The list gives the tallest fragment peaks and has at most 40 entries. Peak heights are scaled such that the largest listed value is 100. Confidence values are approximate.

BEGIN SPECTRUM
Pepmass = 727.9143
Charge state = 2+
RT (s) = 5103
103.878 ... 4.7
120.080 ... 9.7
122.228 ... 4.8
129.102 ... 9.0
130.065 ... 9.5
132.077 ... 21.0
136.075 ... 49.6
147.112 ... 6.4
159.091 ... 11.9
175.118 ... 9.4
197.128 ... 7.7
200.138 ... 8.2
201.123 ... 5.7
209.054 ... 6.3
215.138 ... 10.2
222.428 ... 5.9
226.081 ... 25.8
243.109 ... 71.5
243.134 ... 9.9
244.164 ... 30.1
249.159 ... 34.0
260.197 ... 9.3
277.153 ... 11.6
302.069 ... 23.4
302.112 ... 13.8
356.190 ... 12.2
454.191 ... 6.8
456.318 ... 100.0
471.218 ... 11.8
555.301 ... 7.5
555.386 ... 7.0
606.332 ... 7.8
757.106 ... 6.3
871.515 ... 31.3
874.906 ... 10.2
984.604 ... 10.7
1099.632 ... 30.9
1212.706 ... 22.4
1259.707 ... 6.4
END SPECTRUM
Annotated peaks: y1 +K 147.112; y2 +L 260.197; y4 +PV 456.318; y5 +V 555.386; y8 +SQT 871.515; y9 +L 984.604; y10 +D 1099.632; y11 +L 1212.706; b2 +NQ 243.109; b3 +L 356.190; b4 +D 471.218; y1-H2O 129.102; b2-NH3 226.081; b4-NH3 454.191; VP internal 197.128; LS internal 201.123
Likeliest peptide: NQLDLSQTVPVLK [high]
Chemical formula: C64H111N17O21 | Monoisotopic mass: 1453.8140 Da | Protein's organism: Liquorilactobacillus hordei | Measured neutral mass: 1453.814 Da

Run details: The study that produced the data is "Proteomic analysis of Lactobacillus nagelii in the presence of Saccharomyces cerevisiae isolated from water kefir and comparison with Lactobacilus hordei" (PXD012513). The digesting enzyme was trypsin. Tandem mass spectra were obtained on Q Exactive HF by means of HCD fragmentation.